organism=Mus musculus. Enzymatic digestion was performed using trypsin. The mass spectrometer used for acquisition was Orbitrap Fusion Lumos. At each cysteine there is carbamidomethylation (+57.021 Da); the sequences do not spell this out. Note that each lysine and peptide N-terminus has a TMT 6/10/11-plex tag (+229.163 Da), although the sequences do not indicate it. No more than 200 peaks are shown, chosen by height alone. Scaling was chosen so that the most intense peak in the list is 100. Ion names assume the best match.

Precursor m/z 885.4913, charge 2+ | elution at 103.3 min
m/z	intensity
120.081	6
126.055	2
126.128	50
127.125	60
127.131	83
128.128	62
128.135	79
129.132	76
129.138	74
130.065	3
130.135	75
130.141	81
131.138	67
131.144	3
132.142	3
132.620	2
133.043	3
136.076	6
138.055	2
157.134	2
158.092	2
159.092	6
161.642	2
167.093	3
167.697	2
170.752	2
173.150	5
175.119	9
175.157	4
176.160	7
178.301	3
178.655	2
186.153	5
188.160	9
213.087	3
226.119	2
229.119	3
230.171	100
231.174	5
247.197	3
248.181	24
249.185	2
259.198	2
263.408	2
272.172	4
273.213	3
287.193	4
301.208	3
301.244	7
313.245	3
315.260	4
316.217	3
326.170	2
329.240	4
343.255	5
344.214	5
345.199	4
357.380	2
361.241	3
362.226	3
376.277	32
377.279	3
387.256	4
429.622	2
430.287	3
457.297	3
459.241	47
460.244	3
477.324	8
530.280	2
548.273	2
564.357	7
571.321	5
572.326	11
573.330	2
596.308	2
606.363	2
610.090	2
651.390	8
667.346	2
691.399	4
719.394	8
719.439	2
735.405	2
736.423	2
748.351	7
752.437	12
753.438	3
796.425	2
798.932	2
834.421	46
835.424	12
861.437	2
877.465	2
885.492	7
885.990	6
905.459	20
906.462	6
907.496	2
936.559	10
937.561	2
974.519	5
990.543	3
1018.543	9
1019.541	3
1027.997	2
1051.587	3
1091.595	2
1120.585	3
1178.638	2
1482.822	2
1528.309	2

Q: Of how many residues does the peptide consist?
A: The peptide has 13 residues.

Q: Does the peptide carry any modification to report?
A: No, none.

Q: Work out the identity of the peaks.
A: 376.28 y1 | 477.32 y2 | 564.36 y3 | 651.39 y4 | 752.44 y5 | 936.56 y7 | 1051.59 y8 | 287.19 b1 | 344.21 b2 | 459.24 b3 | 572.33 b4 | 719.39 b5 | 834.42 b6 | 905.46 b7 | 1018.54 b8 | 735.41 y5-NH3 | 259.20 a1 | 316.22 a2 | 691.40 a5 | 877.47 a7 | 990.54 a8 | 885.49 parent^2+ | 229.12 internal DL | 120.08 imm(F) | 230.17 whole tag | 126.13 reporter ion | 127.13 reporter ion | 127.13 reporter ion | 128.13 reporter ion | 128.14 reporter ion | 129.13 reporter ion | 129.14 reporter ion | 130.14 reporter ion | 130.14 reporter ion | 131.14 reporter ion | 131.14 reporter ion | 132.14 reporter ion 13C | 231.17 whole tag 13C | 377.28 y1 13C | 460.24 b3 13C | 573.33 b4 13C | 753.44 y5 13C | 835.42 b6 13C | 885.99 parent^2+ 13C | 906.46 b7 13C | 937.56 y7 13C | 1019.54 b8 13C

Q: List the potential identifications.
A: GGDLFDAITSSTK
Assignment confidence: 98%

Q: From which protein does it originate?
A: Serine/threonine-protein kinase DCLK2 (Dclk2, Q6PGN3), residues 473 to 485.

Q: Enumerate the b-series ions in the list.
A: b1, b2, b3, b4, b5, b6, b7 and b8.

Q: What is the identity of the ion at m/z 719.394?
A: m/z 719.394 is b5: the first 5 residues (GGDLF), charge 1+.